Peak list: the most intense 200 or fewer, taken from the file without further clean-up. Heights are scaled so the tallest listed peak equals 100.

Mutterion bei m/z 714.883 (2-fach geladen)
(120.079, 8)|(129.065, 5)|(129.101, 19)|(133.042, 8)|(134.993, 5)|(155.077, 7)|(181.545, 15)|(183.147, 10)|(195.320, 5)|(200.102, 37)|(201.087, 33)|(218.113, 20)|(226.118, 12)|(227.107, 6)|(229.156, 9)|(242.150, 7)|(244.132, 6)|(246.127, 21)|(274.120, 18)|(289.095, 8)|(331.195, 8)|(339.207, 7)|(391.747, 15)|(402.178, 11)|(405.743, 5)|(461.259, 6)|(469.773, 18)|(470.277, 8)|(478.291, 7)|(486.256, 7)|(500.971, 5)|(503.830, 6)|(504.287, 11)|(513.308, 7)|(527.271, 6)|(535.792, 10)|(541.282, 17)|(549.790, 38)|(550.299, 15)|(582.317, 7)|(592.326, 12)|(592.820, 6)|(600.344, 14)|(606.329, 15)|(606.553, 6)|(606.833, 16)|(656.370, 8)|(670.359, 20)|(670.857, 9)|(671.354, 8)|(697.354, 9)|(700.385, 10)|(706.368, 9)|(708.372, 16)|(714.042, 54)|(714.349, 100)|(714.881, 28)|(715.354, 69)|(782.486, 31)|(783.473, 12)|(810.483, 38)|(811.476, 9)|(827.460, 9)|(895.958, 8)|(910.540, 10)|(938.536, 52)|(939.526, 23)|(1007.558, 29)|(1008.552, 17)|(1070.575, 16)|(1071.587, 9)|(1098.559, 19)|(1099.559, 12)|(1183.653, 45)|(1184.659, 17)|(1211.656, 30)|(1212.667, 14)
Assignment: IKRDSPIQC[+57.0215]IQA, 99%
Elemental formula: C60H105N19O19S | Share of listed intensity explained: 49% | Cleavages seen: 7 of 11 | Protein: Lactotransferrin (LTF, P02788) | Position in protein: 56-67 | Residues whose order the peaks leave open: I1-D4, P6-I7
Identified fragments: 218.113 [y2]; 331.195 [y3]; 513.308 [b4]; 600.344 [b5]; 810.483 [b7]; 405.743 [b7(2+)]; 938.536 [b8]; 469.773 [b8(2+)]; 1098.559 [b9]; 549.790 [b9(2+)]; 1211.656 [b10]; 606.329 [b10(2+)]; 670.359 [b11(2+)]; 200.102 [y2-18]; 201.087 [y2-17]; 461.259 [b8-17(2+)]; 541.282 [b9-17(2+)]; 782.486 [a7]; 910.540 [a8]; 1070.575 [a9]; 1183.653 [a10]; 706.368 [precursor-17(2+)]; 714.881 [precursor(2+)]; 402.178 [internal IQC[+57.0215]]; 133.042 [immonium C(cam)]; 470.277 [b8(2+) iso1]; 606.833 [b10(2+) iso1]; 670.857 [b11(2+) iso1]; 671.354 [b11(2+) iso2]; 1071.587 [a9 iso1]; 1099.559 [b9 iso1]; 1184.659 [a10 iso1]; 1212.667 [b10 iso1]

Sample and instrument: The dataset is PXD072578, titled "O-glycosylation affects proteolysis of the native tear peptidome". Species of origin: Homo sapiens. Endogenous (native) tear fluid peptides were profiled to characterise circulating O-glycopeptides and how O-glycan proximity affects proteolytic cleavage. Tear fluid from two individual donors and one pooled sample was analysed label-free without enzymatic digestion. Conditions of this sample: material: tear fluid; extract: endogenous peptides (10 kDa filtrate). No protease was added before measurement. Fragmentation by HCD; spectra measured on Orbitrap Eclipse.